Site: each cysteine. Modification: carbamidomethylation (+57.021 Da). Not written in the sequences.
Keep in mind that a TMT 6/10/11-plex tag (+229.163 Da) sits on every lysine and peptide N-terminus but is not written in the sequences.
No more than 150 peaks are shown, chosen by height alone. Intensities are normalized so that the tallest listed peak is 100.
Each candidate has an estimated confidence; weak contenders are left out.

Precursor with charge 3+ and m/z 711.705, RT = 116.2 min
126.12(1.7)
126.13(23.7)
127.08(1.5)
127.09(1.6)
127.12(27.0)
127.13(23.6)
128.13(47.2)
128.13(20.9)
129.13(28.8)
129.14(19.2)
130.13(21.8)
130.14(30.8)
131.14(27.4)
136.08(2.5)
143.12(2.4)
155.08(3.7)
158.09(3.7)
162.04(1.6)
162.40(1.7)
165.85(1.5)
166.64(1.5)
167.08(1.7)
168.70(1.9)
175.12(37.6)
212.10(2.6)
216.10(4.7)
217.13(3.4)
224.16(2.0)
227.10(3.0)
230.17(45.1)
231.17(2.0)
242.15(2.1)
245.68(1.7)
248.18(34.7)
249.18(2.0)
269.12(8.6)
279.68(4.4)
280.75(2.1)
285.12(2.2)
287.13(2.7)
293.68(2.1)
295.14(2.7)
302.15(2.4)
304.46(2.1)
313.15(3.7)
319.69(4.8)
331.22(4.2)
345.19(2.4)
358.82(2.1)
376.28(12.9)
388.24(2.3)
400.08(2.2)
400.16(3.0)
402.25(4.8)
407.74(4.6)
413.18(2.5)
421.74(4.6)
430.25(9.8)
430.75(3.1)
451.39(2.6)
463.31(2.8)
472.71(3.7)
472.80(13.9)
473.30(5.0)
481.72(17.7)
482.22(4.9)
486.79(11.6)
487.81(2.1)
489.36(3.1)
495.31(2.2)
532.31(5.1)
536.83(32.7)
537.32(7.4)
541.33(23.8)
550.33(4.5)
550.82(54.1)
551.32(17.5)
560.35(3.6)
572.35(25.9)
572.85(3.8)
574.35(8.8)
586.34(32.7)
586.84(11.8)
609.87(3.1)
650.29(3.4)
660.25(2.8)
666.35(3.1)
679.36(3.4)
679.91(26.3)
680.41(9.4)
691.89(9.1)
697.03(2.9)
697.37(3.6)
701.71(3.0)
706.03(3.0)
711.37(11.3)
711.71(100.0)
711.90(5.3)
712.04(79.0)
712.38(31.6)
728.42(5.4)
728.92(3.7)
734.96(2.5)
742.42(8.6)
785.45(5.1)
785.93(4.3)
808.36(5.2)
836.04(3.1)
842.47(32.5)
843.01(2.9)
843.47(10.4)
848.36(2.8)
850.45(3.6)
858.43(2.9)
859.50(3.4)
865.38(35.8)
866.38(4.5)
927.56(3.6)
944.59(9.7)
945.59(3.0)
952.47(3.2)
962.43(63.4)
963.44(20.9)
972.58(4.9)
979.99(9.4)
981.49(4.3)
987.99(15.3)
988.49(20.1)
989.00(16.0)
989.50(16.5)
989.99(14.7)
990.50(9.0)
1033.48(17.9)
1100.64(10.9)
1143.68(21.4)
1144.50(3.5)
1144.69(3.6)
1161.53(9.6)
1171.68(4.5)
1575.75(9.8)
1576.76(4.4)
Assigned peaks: 175.12 = y1 +R, 650.29 = y5, 808.36 = y7 +GT, 865.38 = y8 +G, 962.43 = y9 +P, 481.72 = y9 2+, 1033.48 = y10 +A, 1161.53 = y11 +Q, 1575.75 = y15, 331.22 = b1 +T, 402.25 = b2 +A, 279.68 = b3 2+ +R, 859.50 = b6 +PFG, 430.25 = b6 2+, 972.58 = b7 +I, 486.79 = b7 2+, 1100.64 = b8 +Q, 550.82 = b8 2+, 1171.68 = b9 +A, 586.34 = b9 2+, 691.89 = b12 2+ +PGG, 742.42 = b13 2+ +T, 785.93 = b14 2+ +S, 979.99 = b17 2+ +QME, 158.09 = y1-NH3, 287.13 = y2-NH3, 848.36 = y8-NH3, 472.71 = y9-H2O 2+, 1144.50 = y11-NH3, 541.33 = b3-NH3, 319.69 = b4-NH3 2+, 785.45 = b5-NH3, 842.47 = b6-NH3, 421.74 = b6-NH3 2+, 944.59 = a7, 1143.68 = a9, 706.03 = precursor-NH3 3+, 711.71 = precursor 3+, 127.09 = int. PG-CO, 155.08 = int. PG, 212.10 = int. PGG, 216.10 = int. SQ, 242.15 = int. IQ, 302.15 = int. PFG, 313.15 = int. PGGT, 230.17 = cleaved tag, 126.12 = reporter ion, 126.13 = reporter ion, 127.12 = reporter ion, 127.13 = reporter ion, 128.13 = reporter ion, 128.13 = reporter ion, 129.13 = reporter ion, 129.14 = reporter ion, 130.13 = reporter ion, 130.14 = reporter ion, 131.14 = reporter ion, 231.17 = cleaved tag isotope, 430.75 = b6 2+ isotope, 482.22 = y9 2+ isotope, 551.32 = b8 2+ isotope, 586.84 = b9 2+ isotope, 712.04 = precursor 3+ isotope, 712.38 = precursor 3+ 2nd isotope, 843.47 = b6-NH3 isotope, 866.38 = y8 isotope, 945.59 = a7 isotope, 963.44 = y9 isotope, 1144.69 = a9 isotope, 1576.76 = y15 isotope
Putative peptide: TARPFGIQAPGGTSQMER, probability 0.99
PTMs: only the fixed ones | Theoretical neutral mass: 2132.1000 Da | Backbone bonds with an ion: 13 of 17 | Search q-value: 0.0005 | Organism: Homo sapiens | Precursor neutral mass: 2132.093 Da

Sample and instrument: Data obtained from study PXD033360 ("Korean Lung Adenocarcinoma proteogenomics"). The biological material was derived from Homo sapiens. The sample: material: lung tissue; clinical group: never-smoker lung adenocarcinoma without EGFR or ALK alteration; extract: tryptic peptides, high-pH reversed-phase fraction, global proteome; fraction: 23. The digesting enzyme was trypsin. MS instrument: Q Exactive | fragmentation: HCD.